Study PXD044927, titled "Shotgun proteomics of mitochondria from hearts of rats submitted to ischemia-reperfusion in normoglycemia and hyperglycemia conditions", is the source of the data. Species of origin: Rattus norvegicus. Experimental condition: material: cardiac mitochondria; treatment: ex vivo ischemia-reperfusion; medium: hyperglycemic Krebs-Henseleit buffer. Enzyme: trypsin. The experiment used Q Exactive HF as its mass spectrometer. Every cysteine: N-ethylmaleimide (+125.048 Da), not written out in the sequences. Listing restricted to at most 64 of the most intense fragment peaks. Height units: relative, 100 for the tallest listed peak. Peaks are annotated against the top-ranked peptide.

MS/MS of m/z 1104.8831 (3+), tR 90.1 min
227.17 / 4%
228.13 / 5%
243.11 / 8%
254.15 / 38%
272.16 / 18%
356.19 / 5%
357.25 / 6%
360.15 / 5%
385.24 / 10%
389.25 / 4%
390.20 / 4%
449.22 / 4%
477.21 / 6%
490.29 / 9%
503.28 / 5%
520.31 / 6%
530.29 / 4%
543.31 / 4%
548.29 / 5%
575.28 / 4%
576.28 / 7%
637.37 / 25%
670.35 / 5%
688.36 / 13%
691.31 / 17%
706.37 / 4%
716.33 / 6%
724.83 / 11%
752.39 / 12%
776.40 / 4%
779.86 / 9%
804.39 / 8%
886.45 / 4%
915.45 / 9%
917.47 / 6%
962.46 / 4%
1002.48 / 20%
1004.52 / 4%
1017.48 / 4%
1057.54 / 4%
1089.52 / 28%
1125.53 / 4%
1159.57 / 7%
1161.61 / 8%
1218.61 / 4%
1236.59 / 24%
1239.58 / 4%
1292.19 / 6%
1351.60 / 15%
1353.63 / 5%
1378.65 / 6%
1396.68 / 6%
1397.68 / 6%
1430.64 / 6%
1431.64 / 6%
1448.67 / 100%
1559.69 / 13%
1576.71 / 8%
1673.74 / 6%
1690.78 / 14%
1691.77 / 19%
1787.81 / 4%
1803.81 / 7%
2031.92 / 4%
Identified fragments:
  227.17 internal LL
  228.13 internal LN
  243.11 internal NQ
  254.15 b3-H2O+
  272.16 b3+
  356.19 internal LNQ
  357.25 a4+
  360.15 internal PDF
  385.24 b4+
  389.25 y3+
  449.22 y7-H2O++
  477.21 internal PTMF
  490.29 y4+
  530.29 b5-H2O+
  637.37 y5+
  688.36 b7-H2O+
  691.31 internal PTMFVD
  706.37 b7+
  716.33 y12-NH3++
  724.83 y12++
  752.39 y6+
  779.86 y13-H2O++
  886.45 b9-H2O+
  915.45 y7+
  1002.48 y8+
  1089.52 y9+
  1236.59 y10+
  1351.60 y11+
  1378.65 b13-H2O+
  1396.68 b13+
  1397.68 b13+ isotope
  1430.64 y12-H2O+
  1431.64 y12-NH3+
  1448.67 y12+
  1559.69 y13-NH3+
  1576.71 y13+
  1673.74 y14-NH3+
  1690.78 y14+
  1691.77 y14+ isotope
Suggested sequence: GTLLYGTPTMFVDILNQPDFSSYDFTTIR - very likely, 90%
PTMs: none
Chemical formula: C152H226N34O47S
Calculated mass: 3311.6060 Da
Matched intensity: 80%
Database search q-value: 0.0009
Neutral mass: 3311.627 Da
Stretches of unproven order: G1-L3, Y5-T7, P8-D13, T27-R29